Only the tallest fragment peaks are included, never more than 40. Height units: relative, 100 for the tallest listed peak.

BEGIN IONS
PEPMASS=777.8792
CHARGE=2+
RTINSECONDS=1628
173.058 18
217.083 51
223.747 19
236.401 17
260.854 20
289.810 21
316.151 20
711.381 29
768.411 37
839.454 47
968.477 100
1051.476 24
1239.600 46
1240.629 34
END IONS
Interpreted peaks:
- 968.48: y9
- 217.08: b2
- 839.45: y8
- 1239.60: y12
- 768.41: y7
- 711.38: y6
- 316.15: b3
Candidates, best first:
- SEVGDVEAGLQSAHR	90%
Formula: C63H103N21O25
Precursor error: +0.3 ppm
Share of listed intensity explained: 68%
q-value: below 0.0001
Source protein: Caffeine dehydrogenase subunit alpha (cdhA, A0A0D8FVF0)
Species: Ferrimicrobium acidiphilum
Neutral mass: 1553.744 Da
Residues whose order the peaks leave open: S1-E2, G4-V6, L10-R15

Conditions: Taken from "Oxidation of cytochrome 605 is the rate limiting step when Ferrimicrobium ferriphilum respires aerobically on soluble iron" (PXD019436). Biological source: Ferrimicrobium acidiphilum DSM 19497. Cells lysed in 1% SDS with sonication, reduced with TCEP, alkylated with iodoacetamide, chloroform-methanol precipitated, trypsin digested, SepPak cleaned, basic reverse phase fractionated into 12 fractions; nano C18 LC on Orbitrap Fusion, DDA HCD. Sample details: strain: DSM 19497; material: cells. Protein digestion was performed with trypsin. Acquisition: HCD on Orbitrap Fusion.